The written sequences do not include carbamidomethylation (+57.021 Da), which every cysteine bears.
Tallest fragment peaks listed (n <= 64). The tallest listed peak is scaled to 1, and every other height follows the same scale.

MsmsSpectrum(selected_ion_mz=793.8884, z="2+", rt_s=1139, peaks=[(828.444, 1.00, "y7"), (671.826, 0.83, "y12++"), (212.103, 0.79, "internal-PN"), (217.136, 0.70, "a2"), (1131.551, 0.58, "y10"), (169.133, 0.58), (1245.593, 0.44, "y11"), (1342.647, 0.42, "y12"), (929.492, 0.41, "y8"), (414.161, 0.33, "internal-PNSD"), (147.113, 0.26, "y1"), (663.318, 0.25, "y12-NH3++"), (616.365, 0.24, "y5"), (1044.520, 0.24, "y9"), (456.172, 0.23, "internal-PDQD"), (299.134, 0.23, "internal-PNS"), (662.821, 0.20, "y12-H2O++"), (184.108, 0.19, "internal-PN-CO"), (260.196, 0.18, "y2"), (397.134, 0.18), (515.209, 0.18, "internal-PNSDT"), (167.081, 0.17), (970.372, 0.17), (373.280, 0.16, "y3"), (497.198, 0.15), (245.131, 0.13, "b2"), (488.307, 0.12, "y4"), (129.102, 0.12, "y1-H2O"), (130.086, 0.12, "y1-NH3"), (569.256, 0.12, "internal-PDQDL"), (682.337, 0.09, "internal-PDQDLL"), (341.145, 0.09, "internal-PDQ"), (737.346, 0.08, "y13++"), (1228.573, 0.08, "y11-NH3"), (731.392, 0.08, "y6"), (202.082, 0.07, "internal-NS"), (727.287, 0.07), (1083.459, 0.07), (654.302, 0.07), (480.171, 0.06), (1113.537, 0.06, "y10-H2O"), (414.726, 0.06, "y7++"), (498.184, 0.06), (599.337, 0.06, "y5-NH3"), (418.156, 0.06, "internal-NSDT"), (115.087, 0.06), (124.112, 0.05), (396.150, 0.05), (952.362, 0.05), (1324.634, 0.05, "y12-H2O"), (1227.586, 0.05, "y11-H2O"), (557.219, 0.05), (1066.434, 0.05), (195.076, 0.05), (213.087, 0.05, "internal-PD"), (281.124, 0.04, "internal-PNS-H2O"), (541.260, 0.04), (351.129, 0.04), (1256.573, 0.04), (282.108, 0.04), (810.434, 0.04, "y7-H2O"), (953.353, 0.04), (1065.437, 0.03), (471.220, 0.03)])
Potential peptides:
1) IMPNSDTPDQDLLK	99%
Elemental formula: C67H111N17O25S
Theoretical neutral mass: 1585.7658 Da
Matched intensity: 81%
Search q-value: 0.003
Cleavage: one end was not made by the enzyme

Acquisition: Protease for the digest: trypsin. MS2 spectra: HCD, acquired on Q Exactive.